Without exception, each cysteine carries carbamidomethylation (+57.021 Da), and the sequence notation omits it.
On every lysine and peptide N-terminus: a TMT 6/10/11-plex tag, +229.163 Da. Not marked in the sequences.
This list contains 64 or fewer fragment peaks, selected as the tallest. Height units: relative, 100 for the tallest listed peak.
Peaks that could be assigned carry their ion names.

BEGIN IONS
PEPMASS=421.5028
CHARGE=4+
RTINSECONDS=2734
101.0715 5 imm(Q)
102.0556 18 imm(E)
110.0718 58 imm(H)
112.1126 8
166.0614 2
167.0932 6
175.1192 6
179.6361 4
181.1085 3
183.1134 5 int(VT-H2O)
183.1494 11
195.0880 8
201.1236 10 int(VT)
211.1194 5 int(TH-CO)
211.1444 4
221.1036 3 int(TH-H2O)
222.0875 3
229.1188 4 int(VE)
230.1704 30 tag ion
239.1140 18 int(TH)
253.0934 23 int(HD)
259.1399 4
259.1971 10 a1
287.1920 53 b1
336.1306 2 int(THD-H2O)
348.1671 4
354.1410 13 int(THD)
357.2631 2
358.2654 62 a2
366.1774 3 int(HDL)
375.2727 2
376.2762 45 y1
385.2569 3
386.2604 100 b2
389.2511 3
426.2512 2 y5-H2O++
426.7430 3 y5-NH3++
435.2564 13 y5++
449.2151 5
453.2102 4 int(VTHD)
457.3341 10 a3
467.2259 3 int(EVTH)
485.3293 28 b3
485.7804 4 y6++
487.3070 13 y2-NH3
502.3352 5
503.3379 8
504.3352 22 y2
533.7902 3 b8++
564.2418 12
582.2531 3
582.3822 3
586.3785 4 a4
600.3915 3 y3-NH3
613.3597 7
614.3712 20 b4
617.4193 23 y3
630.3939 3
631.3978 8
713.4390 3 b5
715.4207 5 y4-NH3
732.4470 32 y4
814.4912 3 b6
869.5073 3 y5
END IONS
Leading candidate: GVVEVTHDLQK
Reliability: 99%
PTMs: only the fixed ones | Calculated mass: 1681.9769 Da | Matched intensity: 84% | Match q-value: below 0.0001 | Source protein: Serpin H1 (Serpinh1, P19324) | Protein positions: 308-318 | Precursor neutral mass: 1681.982 Da

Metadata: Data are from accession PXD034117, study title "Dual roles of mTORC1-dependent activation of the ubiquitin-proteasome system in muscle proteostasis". Species: Mus musculus. The sample: material: skeletal muscle. Protease for the digest: trypsin. The data come from Q Exactive HF.